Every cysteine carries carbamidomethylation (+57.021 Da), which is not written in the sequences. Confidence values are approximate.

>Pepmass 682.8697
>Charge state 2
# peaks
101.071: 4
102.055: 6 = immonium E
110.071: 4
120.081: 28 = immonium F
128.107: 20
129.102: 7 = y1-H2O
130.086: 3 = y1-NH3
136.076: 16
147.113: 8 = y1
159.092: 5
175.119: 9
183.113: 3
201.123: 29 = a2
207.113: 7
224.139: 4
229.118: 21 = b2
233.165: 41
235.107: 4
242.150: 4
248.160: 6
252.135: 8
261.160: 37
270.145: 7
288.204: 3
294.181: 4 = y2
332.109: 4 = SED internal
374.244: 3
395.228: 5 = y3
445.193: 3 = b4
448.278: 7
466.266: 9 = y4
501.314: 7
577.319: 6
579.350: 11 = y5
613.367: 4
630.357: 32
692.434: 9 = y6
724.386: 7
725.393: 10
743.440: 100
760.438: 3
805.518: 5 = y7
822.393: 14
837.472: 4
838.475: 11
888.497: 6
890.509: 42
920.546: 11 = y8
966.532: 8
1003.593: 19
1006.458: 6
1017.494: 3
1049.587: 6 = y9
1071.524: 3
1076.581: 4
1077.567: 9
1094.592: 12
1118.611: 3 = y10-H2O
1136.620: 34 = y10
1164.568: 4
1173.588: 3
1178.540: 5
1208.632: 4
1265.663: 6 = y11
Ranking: {"VESEDLIIATFK": 0.99}
Molecular formula: C62H101N13O21
Theoretical neutral mass: 1363.7235 Da
Precursor error: +1.0 ppm
Intensity explained: 29%

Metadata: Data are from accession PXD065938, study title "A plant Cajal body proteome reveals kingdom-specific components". Sample source (organism): Nicotiana benthamiana. The sample: material: leaf nuclear fractions and isolated Cajal bodies; extract: fluorescence-activated sorted nuclei and particles, crosslink reversed; method: label-free, Orbitrap Exploris 480, top20 HCD; pooled peak list. The proteins were cleaved with trypsin. The peak lists were processed by MaxQuant, which moves fragments of known charge to their 1+ m/z.